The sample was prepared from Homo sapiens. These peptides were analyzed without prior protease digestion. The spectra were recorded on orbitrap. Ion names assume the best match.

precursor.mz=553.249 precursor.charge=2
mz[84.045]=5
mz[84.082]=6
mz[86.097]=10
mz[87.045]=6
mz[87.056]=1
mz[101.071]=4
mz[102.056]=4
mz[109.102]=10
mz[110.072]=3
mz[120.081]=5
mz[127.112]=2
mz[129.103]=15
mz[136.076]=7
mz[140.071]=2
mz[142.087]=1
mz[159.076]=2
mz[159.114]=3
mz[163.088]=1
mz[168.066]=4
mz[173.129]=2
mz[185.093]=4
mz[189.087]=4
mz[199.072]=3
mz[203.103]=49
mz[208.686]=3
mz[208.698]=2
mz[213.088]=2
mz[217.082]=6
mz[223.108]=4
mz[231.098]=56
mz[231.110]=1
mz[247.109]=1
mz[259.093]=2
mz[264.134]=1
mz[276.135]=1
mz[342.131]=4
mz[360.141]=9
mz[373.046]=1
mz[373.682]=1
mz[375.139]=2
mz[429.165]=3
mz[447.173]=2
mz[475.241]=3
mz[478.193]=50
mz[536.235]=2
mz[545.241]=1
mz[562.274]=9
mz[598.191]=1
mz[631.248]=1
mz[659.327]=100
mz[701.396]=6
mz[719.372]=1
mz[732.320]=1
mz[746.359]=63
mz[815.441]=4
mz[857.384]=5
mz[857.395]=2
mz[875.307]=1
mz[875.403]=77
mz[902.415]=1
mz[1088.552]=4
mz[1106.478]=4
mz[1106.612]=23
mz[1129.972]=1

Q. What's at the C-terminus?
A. Tryptophan [W].

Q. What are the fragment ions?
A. 475.24 y4, 562.27 y5 +S, 659.33 y6 +P, 746.36 y7 +S, 373.68 y7(2+), 875.40 y8 +E, 231.10 b2 +TE, 360.14 b3 +E, 447.17 b4 +S, 857.40 y8-18, 213.09 b2-18, 342.13 b3-18, 429.17 b4-18, 203.10 a2, 185.09 internal SP, 189.09 internal ES-28, 199.07 internal ES-18, 217.08 internal ES, 259.09 internal EE, 84.05 imm E-18, 102.06 imm E

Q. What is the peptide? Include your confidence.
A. TEESPSGRGW
Confidence: 0.99

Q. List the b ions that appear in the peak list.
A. b2, b3 and b4.

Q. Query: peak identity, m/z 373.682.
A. Assignment for m/z 373.682: y7(2+), i.e. the last 7 residues (SPSGRGW), charge 2+.